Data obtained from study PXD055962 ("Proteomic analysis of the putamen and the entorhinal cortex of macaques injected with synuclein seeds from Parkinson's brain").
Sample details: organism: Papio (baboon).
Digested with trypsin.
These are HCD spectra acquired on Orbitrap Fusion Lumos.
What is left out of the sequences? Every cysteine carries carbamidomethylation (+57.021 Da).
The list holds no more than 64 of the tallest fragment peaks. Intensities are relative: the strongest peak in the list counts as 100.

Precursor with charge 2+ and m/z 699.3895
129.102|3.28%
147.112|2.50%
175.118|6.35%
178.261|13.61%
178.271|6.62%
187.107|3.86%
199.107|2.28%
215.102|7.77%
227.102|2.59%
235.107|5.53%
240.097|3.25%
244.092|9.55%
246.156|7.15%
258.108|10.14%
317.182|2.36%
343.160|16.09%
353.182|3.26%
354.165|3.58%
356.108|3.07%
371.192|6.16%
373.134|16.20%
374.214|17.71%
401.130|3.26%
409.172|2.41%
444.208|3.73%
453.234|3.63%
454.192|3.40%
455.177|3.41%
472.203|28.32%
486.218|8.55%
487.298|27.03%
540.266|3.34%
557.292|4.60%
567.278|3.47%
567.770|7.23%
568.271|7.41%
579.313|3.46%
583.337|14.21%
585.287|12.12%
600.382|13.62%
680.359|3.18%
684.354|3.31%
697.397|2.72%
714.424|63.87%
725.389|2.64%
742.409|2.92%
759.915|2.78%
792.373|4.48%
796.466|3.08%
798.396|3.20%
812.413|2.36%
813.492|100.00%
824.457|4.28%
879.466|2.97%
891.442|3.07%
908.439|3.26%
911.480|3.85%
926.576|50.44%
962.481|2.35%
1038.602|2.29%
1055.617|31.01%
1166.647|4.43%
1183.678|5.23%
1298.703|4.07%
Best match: VDQEIVNIIQAR (prob. 99%)
Mods: none
Monoisotopic mass: 1396.7674 Da
Matched intensity: 82%
Backbone bonds with an ion: 11 of 11
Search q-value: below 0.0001
Source protein: NADH dehydrogenase [ubiquinone] 1 beta subcomplex subunit 10 (NDUFB10, A0A096NKY8)
Residues: 98-109
Residues whose order the peaks leave open: none
Explained peaks: 175.118 y1, 187.107 a2, 215.102 b2, 240.097 int QE-H2O, 244.092 int DQ, 246.156 y2, 258.108 int QE, 343.160 b3, 353.182 int QEI-H2O, 371.192 int QEI, 373.134 int DQE, 374.214 y3, 444.208 a4, 454.192 b4-H2O, 455.177 b4-NH3, 472.203 b4, 486.218 int DQEI, 487.298 y4, 557.292 a5, 567.278 b5-H2O, 583.337 y10-H2O^2+, 585.287 b5, 600.382 y5, 684.354 b6, 697.397 y6-NH3, 714.424 y6, 796.466 y7-NH3, 798.396 b7, 813.492 y7, 911.480 b8, 926.576 y8, 1055.617 y9, 1166.647 y10-NH3, 1183.678 y10, 1298.703 y11